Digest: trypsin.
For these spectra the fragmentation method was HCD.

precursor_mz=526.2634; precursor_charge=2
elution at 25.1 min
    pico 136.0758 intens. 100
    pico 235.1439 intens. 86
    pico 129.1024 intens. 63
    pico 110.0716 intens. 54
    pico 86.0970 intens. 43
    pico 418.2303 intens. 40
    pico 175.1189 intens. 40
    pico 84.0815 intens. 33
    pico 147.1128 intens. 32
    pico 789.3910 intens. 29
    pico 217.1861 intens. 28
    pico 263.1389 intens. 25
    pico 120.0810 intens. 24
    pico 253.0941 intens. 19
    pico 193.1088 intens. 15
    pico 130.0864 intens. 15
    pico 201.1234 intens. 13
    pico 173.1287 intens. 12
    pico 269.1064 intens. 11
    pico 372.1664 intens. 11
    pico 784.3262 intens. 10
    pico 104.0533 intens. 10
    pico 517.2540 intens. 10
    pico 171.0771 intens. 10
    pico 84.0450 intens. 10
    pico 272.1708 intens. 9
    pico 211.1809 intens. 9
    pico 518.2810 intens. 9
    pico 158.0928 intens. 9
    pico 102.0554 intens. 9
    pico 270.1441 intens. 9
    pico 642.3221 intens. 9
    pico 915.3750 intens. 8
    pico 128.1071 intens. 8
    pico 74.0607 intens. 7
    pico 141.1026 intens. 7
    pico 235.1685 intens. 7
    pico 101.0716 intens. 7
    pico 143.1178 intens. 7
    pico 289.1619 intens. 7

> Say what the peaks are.
84.0815  imm K-NH3
110.0716  imm H
120.0810  imm F
129.1024  y1-H2O
130.0864  y1-NH3
136.0758  imm Y
147.1128  y1
235.1439  a2
263.1389  b2
372.1664  FSH internal
418.2303  y4
517.2540  precursor-H2O 2+
642.3221  y6
789.3910  y7

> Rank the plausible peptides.
YVFSHPSSK
Posterior probability: 98%
Runners-up: none in contention

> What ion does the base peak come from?
m/z 136.0758 is labelled imm Y, which refers to the immonium ion of tyrosine.

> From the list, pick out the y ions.
y1, y4, y6 and y7.

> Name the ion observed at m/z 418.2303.
The signal at m/z 418.2303 is annotated y4: the last 4 residues (PSSK), charge 1+.

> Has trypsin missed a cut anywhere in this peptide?
None present.